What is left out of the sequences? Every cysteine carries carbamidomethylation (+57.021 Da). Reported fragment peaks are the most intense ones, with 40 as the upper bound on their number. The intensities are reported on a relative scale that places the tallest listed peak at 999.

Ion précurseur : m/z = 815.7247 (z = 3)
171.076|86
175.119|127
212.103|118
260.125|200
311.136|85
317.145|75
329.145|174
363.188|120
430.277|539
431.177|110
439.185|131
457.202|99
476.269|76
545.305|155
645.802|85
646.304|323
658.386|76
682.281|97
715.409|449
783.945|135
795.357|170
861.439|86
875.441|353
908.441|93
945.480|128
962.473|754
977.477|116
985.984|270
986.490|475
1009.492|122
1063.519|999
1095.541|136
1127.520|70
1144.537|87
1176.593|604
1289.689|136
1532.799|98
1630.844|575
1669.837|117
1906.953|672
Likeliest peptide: SATSQPGM(ox)HGWLLTSCGLDGVVR
Confidence: 0.99
Mods: oxidation on M8
Molecular formula: C103H165N31O34S2
Intensity explained: 70%
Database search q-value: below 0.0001
Protein: WD40 repeat-like protein (SMACR_05993, A0A8S8ZQU4)
Observed mass: 2444.152 Da
Residues whose order the peaks leave open: S1-T3, S4-Q5, P6-M8, G10-W11, G20-V22
Assigned peaks: 175.119 -> y1; 260.125 -> b3; 317.145 -> int. TSQ; 329.145 -> b4-18; 430.277 -> y4; 545.305 -> y5; 658.386 -> y6; 682.281 -> int. PGM(ox)HGW; 715.409 -> y7; 875.441 -> y8; 962.473 -> y9; 977.477 -> y18-17^2+; 985.984 -> y18^2+; 986.490 -> y18^2+ isotope; 1063.519 -> y10; 1127.520 -> b22-17^2+; 1176.593 -> y11; 1289.689 -> y12; 1532.799 -> y14; 1669.837 -> y15; 1906.953 -> y18-64

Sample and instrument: The sample was prepared from Sordaria macrospora. The sample: strain: R19027 (wild type); genotype: wild type; genome: PRJNA391581; material: mycelium; time: 7 days; medium: BMM liquid medium; method: trypsin digestion, pH 8. Proteins were digested with trypsin.